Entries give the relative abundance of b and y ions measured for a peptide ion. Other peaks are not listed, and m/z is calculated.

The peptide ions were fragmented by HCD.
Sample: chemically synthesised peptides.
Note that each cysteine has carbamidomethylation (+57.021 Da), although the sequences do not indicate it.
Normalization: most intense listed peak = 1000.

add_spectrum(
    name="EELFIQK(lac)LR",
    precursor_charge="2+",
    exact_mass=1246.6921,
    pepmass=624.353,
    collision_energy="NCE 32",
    msms=[(175.119,296,"y_1"),(259.092,806,"b_2"),(288.203,204,"y_2"),(308.692,10,"y_4²⁺"),(365.235,63,"y_5²⁺"),(372.177,301,"b_3"),(438.769,26,"y_6²⁺"),(488.319,293,"y_3"),(495.311,21,"y_7²⁺"),(519.245,48,"b_4"),(616.378,1000,"y_4"),(729.462,996,"y_5"),(876.530,758,"y_6"),(960.504,17,"b_7"),(989.614,270,"y_7"),(1073.588,1,"b_8"),(1118.657,10,"y_8")]
)

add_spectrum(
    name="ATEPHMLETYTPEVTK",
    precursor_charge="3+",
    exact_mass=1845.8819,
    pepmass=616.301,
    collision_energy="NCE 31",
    msms=[(147.113,332,"y_1"),(173.092,286,"b_2"),(248.160,146,"y_2"),(287.166,218,"y_5²⁺"),(337.690,42,"y_6²⁺"),(347.229,184,"y_3"),(476.271,108,"y_4"),(534.266,64,"y_9²⁺"),(573.324,1000,"y_5"),(587.266,23,"b_10²⁺"),(667.287,134,"b_6"),(674.372,382,"y_6"),(724.858,60,"y_12²⁺"),(750.837,60,"b_13²⁺"),(773.385,60,"y_13²⁺"),(780.371,44,"b_7"),(800.372,31,"b_14²⁺"),(837.435,272,"y_7"),(837.906,35,"y_14²⁺"),(850.895,67,"b_15²⁺"),(909.413,191,"b_8"),(938.483,174,"y_8"),(1010.461,194,"b_9"),(1067.526,104,"y_9"),(1173.525,73,"b_10"),(1180.610,52,"y_10"),(1311.650,66,"y_11")]
)

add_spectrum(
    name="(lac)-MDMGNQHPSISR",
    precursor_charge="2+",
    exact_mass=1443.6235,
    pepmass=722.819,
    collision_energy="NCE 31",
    msms=[(175.119,112,"y_1"),(262.151,146,"y_2"),(348.693,6,"y_6²⁺"),(375.235,17,"y_3"),(412.722,3,"y_7²⁺"),(462.267,75,"y_4"),(469.744,3,"y_8²⁺"),(492.189,1,"b_8²⁺"),(498.254,29,"y_9²⁺"),(559.320,1000,"y_5"),(696.379,281,"y_6"),(824.437,70,"y_7"),(938.480,23,"y_8"),(995.502,110,"y_9"),(1270.519,3,"b_11")]
)

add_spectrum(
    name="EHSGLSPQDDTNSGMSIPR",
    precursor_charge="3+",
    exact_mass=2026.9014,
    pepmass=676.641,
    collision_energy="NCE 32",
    msms=[(175.119,583,"y_1"),(267.109,335,"b_2"),(272.172,707,"y_2"),(354.141,195,"b_3"),(354.669,36,"b_7²⁺"),(385.256,132,"y_3"),(411.162,35,"b_4"),(418.698,134,"b_8²⁺"),(472.288,625,"y_4"),(476.212,59,"b_9²⁺"),(524.246,245,"b_5"),(533.725,20,"b_10²⁺"),(539.253,40,"y_10²⁺"),(584.249,35,"b_11²⁺"),(596.767,39,"y_11²⁺"),(603.328,328,"y_5"),(611.278,763,"b_6"),(660.350,1000,"y_6"),(684.787,43,"b_13²⁺"),(708.331,35,"b_7"),(709.322,138,"y_13²⁺"),(713.297,42,"b_14²⁺"),(747.382,671,"y_7"),(752.838,38,"y_14²⁺"),(836.390,129,"b_8"),(861.425,515,"y_8"),(962.472,177,"y_9"),(1066.444,56,"b_10"),(1077.499,131,"y_10"),(1167.491,76,"b_11"),(1192.526,119,"y_11"),(1320.585,11,"y_12"),(1417.638,16,"y_13")]
)